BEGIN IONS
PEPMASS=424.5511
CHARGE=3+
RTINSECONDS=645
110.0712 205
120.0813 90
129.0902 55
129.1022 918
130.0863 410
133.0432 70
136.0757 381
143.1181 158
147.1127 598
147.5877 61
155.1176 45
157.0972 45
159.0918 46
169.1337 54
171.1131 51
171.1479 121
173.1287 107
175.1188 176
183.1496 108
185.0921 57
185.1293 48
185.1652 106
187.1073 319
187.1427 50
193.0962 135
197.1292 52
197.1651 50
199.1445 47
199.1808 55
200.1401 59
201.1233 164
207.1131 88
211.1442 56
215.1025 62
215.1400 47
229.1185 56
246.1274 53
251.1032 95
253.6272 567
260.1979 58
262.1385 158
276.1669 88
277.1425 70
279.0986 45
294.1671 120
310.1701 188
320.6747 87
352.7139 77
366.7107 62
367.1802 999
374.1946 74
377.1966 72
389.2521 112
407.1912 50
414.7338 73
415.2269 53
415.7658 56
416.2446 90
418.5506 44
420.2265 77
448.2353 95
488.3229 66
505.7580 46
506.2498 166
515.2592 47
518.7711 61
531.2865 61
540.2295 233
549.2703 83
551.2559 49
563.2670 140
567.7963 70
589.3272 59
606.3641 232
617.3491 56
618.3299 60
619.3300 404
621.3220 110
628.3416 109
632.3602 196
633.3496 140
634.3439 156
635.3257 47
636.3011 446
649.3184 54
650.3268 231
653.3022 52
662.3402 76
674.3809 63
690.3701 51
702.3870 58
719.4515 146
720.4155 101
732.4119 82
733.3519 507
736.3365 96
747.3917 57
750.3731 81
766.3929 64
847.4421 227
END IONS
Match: HRPDLIDYDK (99%)
Chemical formula: C56H86N16O18
Calculated monoisotopic mass: 1270.6306 Da
Cleavages seen: 8 of 9
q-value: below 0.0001
Observed mass: 1270.631 Da
Order taken from the database: P3-D4
Labelled peaks: 147.1127 = y_1 | 262.1385 = y_2 | 540.2295 = y_4 | 653.3022 = y_5 | 766.3929 = y_6 | 567.7963 = y_9++ | 294.1671 = b_2 | 147.5877 = b_2++ | 506.2498 = b_4 | 253.6272 = b_4++ | 619.3300 = b_5 | 310.1701 = b_5++ | 732.4119 = b_6 | 366.7107 = b_6++ | 847.4421 = b_7 | 505.7580 = b_8++ | 563.2670 = b_9++ | 129.1022 = y_1-H2O | 130.0863 = y_1-NH3 | 407.1912 = y_3-H2O | 277.1425 = b_2-NH3 | 374.1946 = b_3-NH3 | 187.1073 = b_3-H2O++ | 415.2269 = b_7-H2O++ | 418.5506 = precursor-H2O+++ | 110.0712 = Imm-H | 136.0757 = Imm-Y

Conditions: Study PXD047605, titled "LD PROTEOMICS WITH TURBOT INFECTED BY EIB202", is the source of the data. Sample origin: Scophthalmus maximus. Sample details: material: liver lipid droplets; time: 48 hours post-injection; treatment: PBS injection (control). Digestion enzyme: trypsin. Mass spectrometer Q Exactive HF, fragmentation HCD.